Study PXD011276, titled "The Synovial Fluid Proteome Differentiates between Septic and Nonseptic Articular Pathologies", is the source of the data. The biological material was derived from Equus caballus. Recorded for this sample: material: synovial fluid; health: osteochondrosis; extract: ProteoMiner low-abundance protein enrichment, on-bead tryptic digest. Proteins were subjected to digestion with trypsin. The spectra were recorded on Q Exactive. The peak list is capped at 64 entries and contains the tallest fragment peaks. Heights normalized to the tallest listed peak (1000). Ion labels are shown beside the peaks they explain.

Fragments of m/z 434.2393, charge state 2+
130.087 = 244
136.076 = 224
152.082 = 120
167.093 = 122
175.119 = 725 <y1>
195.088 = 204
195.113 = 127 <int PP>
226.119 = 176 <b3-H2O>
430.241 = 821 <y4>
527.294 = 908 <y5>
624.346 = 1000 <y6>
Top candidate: GSVPPPSAR (prob. 99%)
PTMs: none | Calculated mass: 866.4610 Da | Precursor mass error: +3.5 ppm | Share of listed intensity explained: 80% | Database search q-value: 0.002 | Protein match: Ceruloplasmin (CP, F6PQ46) | Observed mass: 866.464 Da